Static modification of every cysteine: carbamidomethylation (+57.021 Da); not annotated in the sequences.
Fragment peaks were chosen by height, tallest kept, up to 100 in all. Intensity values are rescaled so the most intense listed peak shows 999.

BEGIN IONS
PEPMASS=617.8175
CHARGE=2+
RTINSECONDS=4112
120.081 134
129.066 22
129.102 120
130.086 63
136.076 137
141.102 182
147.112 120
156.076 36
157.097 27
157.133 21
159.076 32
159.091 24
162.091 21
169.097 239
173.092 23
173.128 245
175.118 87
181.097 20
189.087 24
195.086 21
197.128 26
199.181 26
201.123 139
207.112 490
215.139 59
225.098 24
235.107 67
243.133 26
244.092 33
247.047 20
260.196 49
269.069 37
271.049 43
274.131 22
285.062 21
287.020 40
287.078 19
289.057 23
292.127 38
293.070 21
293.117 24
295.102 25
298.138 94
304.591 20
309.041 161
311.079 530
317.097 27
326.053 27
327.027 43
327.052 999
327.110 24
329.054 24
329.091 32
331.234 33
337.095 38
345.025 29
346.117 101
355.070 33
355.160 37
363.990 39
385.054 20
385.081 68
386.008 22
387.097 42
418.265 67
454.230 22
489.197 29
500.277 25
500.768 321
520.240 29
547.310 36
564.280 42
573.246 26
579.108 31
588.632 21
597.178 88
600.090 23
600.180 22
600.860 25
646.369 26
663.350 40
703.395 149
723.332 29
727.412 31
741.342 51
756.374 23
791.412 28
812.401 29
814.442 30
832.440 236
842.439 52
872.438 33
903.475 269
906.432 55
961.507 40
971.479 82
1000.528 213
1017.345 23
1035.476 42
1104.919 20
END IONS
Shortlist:
1. SFPAEGVESALK	0.99
Modifications: none; Calculated monoisotopic mass: 1233.6241 Da; Precursor mass error: -3.0 ppm; Intensity explained: 33%; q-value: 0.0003; Protein: Cyclin-G-associated kinase (GAK, O14976); Protein positions: 421-432; Precursor neutral mass: 1233.620 Da
Fragment annotation: 120.081 (Imm-F); 129.102 (y1-H2O); 130.086 (y1-NH3); 147.112 (y1); 207.112 (a2); 235.107 (b2); 260.196 (y2); 298.138 (int. PAE); 331.234 (y3); 355.160 (int. PAEG); 418.265 (y4); 454.230 (int. PAEGV); 500.768 (y10 2+); 547.310 (y5); 646.369 (y6); 703.395 (y7); 832.440 (y8); 903.475 (y9); 1000.528 (y10)

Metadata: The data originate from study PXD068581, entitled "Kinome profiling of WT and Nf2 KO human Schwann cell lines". Species: Homo sapiens. Experimental condition: strain: hTERT ipn02.3 2lambda Schwann cell line; material: cultured Schwann cells; genotype: NF2 knockout; clone: NF2 knockout clone 3; medium: DMEM with 10% fetal bovine serum; extract: multiplexed kinase inhibitor bead (MIB) enrichment. Proteolysis was carried out with trypsin. Fragmentation by HCD; spectra measured on Q Exactive HF.